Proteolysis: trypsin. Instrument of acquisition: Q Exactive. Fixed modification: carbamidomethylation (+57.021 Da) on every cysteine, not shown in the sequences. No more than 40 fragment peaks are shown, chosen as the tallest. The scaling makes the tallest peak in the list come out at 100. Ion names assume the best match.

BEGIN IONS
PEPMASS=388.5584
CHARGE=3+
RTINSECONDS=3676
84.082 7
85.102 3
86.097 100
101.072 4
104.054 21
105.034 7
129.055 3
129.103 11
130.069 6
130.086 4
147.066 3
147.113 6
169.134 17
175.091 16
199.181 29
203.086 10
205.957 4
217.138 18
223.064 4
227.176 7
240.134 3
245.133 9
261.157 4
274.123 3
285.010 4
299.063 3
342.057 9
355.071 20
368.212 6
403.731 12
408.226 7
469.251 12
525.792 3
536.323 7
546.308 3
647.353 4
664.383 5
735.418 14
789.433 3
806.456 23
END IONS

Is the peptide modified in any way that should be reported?
Modifications to report: none.

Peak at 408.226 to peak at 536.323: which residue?
Measured gap 128.097 versus residue mass 128.095: a match to lysine (K).

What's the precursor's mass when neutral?
Mass (neutral) 1162.653 Da, computed as (m/z − 1.00728) × 3.

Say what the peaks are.
147.113 is y1 +K; 261.157 is y2 +N; 408.226 is y3 +F; 536.323 is y4 +K; 664.383 is y5 +Q; 735.418 is y6 +A; 368.212 is y6²⁺; 806.456 is y7 +A; 403.731 is y7²⁺; 469.251 is y8²⁺ +M; 525.792 is y9²⁺ +L; 227.176 is b2 +LL; 129.103 is y1-H2O; 130.086 is y1-NH3; 647.353 is y5-NH3; 789.433 is y7-NH3; 199.181 is a2; 175.091 is int. MA-CO; 203.086 is int. MA; 217.138 is int. LM-CO; 245.133 is int. LM; 274.123 is int. MAA; 84.082 is Imm-K-NH3; 86.097 is Imm-L/I; 101.072 is Imm-Q; 104.054 is Imm-M

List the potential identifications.
1) LLMAAQKFNK (very strong, 99%)